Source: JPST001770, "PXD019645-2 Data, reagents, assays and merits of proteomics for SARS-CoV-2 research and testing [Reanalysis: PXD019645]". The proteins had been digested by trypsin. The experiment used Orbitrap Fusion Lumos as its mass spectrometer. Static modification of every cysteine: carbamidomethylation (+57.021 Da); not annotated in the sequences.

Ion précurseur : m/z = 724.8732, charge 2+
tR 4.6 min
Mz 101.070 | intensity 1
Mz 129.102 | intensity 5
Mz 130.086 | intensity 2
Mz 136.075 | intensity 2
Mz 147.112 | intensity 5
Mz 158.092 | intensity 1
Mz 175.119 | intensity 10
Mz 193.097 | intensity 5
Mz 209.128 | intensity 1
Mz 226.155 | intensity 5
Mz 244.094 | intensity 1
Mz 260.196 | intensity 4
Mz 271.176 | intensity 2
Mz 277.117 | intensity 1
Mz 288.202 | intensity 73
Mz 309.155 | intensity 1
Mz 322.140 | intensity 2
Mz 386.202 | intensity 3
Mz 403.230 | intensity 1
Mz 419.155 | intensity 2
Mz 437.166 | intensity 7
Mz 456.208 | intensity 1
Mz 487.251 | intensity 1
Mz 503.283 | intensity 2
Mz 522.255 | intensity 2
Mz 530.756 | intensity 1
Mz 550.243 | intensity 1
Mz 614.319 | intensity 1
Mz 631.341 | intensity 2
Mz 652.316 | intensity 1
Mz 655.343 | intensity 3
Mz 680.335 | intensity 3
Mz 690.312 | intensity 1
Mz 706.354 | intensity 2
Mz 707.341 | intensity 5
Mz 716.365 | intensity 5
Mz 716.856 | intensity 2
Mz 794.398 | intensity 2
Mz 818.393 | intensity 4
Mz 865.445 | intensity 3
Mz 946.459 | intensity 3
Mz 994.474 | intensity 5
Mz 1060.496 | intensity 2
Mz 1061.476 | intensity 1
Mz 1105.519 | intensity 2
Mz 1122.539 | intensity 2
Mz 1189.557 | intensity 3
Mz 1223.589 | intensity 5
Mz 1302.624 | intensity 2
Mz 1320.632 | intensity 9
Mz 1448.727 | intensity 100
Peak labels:
* 147.112 = y1
* 260.196 = y2
* 503.283 = y4
* 631.341 = y5
* 794.398 = y6
* 865.445 = y7
* 994.474 = y8
* 1122.539 = y9
* 1223.589 = y10
* 1320.632 = y11
* 226.155 = b2
* 655.343 = b6
* 818.393 = b7
* 946.459 = b8
* 1060.496 = b9
* 530.756 = b9^2+
* 1189.557 = b10
* 1302.624 = b11
* 129.102 = y1-H2O
* 130.086 = y1-NH3
* 614.319 = y5-NH3
* 1105.519 = y9-NH3
* 652.316 = y11-NH3^2+
* 209.128 = b2-NH3
* 716.365 = prec-NH3^2+
* 1448.727 = prec
* 456.208 = int(PTQE)
* 690.312 = int(PTQEAY)
* 101.070 = Q immonium
* 136.075 = Y immonium
Leading candidate: KPTQEAYQNELK
Est. probability: 99%
PTMs: none; Intensity explained: 59%; Bonds covered: 11 of 11; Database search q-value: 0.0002; Residues the ladder does not order: none